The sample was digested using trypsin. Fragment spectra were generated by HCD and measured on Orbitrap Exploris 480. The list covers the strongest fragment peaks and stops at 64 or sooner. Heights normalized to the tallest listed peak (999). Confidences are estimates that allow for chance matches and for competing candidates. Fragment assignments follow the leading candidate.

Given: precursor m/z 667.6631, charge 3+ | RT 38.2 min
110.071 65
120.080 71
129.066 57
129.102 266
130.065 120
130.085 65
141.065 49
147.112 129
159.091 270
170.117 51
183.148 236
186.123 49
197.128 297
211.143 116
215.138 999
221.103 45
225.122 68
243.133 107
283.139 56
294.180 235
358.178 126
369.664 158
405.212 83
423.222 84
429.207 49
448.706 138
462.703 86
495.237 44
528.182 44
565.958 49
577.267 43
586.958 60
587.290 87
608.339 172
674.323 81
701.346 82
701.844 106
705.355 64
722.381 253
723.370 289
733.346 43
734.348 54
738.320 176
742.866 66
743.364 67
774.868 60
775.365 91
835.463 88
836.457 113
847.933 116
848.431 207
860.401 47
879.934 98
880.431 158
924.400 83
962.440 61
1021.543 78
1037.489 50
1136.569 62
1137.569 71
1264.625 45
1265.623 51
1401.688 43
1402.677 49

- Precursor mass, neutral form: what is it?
  The expression (m/z − 1.00728) × 3 evaluates to 1999.967 Da.

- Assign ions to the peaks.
  147.11 is y1 +K, 294.18 is y2 +F, 423.22 is y3 +E, 608.34 is y5 +GK, 722.38 is y6 +N, 835.46 is y7 +L, 1021.54 is y8 +W, 1136.57 is y9 +D, 1264.63 is y10 +Q, 1401.69 is y11 +H, 701.35 is y11²⁺, 774.87 is y12²⁺ +M[+15.9949], 879.93 is y14²⁺ +PI, 586.96 is y14³⁺, 243.13 is b2 +EL, 129.10 is y1-H2O, 130.09 is y1-NH3, 405.21 is y3-H2O, 705.36 is y6-NH3, 742.87 is y12-CH4SO²⁺, 847.93 is y14-CH4SO²⁺, 225.12 is b2-H2O, 962.44 is b8-H2O, 215.14 is a2, 183.15 is LP-CO internal, 186.12 is GK internal, 211.14 is LP internal, 358.18 is PIM[+15.9949] internal, 429.21 is NGKE internal, 495.24 is PIM[+15.9949]H internal, 528.18 is M[+15.9949]HQD internal, 738.32 is PIM[+15.9949]HQD internal, 110.07 is immonium H, 120.08 is immonium F, 159.09 is immonium W, 587.29 is y14³⁺ 13C, 701.84 is y11²⁺ 13C, 743.36 is y12-CH4SO²⁺ 13C, 775.37 is y12²⁺ 13C, 848.43 is y14-CH4SO²⁺ 13C, 880.43 is y14²⁺ 13C, 1137.57 is y9 13C, 1265.62 is y10 13C

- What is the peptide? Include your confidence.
  ELPIM[+15.9949]HQDWLNGKEFK
P(correct): 98%
Not ruled out: none